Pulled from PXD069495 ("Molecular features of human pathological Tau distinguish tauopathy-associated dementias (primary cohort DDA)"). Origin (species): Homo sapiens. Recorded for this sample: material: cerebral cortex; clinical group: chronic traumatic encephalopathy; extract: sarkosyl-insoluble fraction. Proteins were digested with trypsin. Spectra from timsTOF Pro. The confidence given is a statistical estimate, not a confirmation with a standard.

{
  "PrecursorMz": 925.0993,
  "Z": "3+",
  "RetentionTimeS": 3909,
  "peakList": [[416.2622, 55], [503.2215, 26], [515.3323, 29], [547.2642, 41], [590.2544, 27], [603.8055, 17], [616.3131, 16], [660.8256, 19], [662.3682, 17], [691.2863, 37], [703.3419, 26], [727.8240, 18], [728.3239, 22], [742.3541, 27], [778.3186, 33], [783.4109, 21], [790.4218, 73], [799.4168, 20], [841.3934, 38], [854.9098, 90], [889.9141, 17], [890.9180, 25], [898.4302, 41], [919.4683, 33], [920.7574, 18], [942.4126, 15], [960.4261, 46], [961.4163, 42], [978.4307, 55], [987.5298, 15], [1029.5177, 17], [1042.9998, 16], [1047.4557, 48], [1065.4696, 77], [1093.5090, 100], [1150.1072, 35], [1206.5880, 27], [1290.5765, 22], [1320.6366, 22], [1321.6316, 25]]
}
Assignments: y3 +QIR (416.2622); y4 +V (515.3323); y5 +M[+15.9949] (662.3682); y6 +Q (790.4218); y7 +E (919.4683); y8 +C[+71.0371] (1093.5090); y8++ (547.2642); y9 +I (1206.5880); y9++ (603.8055); y10 +N (1320.6366); y10++ (660.8256); y11++ +Y (742.3541); y13++ +PQ (854.9098); y14++ +S (898.4302); b5 (691.2863); b6 +S (778.3186); b8 +SI (978.4307); b9 +S (1065.4696); b11 +PQ (1290.5765); y8-CH4SO (1029.5177); y14-NH3++ (889.9141); b8-H2O (960.4261); b8-NH3 (961.4163); b9-H2O (1047.4557); PQYN internal (503.2215); PQYNI internal (616.3131); y10 isotope (1321.6316)
Potential peptides:
1. WTC[+71.0371]TQSSISPQYNIC[+71.0371]EQM[+15.9949]VQIR, probability 98%
Molecular formula: C117H185N33O39S3
Theoretical neutral mass: 2772.2670 Da
Error: +3.3 ppm
Explained intensity: 78%
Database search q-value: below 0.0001
From protein: Cytoplasmic FMR1-interacting protein 2 (CYFIP2, Q96F07)
Protein positions: 332-353
Residues the ladder does not order: W1-Q5, S7-I8, P10-Q11, Q20-R22